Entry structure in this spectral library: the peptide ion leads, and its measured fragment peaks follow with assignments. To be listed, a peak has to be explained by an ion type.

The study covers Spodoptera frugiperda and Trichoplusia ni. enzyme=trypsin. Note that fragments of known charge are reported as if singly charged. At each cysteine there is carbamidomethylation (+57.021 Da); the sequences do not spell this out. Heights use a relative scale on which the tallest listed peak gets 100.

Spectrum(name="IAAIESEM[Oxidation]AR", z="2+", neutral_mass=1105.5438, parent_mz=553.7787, msms=[(157.134, 50, "a2+"), (175.120, 4, "y1+"), (185.129, 72, "b2+"), (215.140, 2, "int. IE-CO"), (243.134, 4, "int. IE"), (246.156, 3, "y2+"), (256.166, 51, "b3+"), (314.172, 2, "int. AIE"), (341.255, 8, "a4+"), (369.251, 3, "b4+"), (385.209, 4, "int. AAIE"), (393.192, 3, "y3+"), (522.237, 5, "y4+"), (609.267, 44, "y5+"), (674.312, 44, "y6-CH4SO+"), (720.297, 12, "y6-H2O+"), (738.310, 100, "y6+"), (787.396, 27, "y7-CH4SO+"), (851.393, 45, "y7+"), (858.433, 56, "y8-CH4SO+"), (922.431, 70, "y8+"), (929.470, 24, "y9-CH4SO+"), (932.448, 3, "b9+"), (993.467, 38, "y9+"), (1106.552, 28, "precursor+")])
Conf.: 99%